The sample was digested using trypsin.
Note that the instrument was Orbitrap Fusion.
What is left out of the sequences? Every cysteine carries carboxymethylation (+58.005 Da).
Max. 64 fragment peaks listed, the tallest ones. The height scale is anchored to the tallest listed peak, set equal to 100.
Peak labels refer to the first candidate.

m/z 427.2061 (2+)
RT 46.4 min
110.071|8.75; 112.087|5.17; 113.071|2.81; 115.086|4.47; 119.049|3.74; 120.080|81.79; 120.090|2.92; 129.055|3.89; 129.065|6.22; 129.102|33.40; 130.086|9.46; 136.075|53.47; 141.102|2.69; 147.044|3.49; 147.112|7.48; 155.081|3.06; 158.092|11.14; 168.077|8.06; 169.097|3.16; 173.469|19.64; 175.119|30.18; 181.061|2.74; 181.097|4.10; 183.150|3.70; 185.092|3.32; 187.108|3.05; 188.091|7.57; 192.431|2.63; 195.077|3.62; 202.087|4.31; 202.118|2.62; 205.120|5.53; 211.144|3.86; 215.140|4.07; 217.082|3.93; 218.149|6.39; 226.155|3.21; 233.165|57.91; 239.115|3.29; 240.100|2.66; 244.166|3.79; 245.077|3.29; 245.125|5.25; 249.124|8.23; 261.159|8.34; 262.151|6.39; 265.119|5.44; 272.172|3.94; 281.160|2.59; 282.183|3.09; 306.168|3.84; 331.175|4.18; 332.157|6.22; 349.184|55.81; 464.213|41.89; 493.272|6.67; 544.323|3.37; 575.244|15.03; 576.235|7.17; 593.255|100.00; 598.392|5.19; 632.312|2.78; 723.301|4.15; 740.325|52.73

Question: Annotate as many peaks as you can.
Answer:
175.119,y1
262.151,y2
349.184,y3
464.213,y4
593.255,y5
740.325,y6
261.159,b2
158.092,y1-17
245.125,y2-17
331.175,y3-18
332.157,y3-17
575.244,y5-18
576.235,y5-17
723.301,y6-17
233.165,a2
217.082,int ED-28
245.077,int ED
112.087,imm(R-17)
120.080,imm(F)

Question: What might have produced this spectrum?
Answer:
- LFEDSSR (99%)

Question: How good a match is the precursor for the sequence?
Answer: From the calculated m/z, 427.2061, an error of -0.1 ppm follows.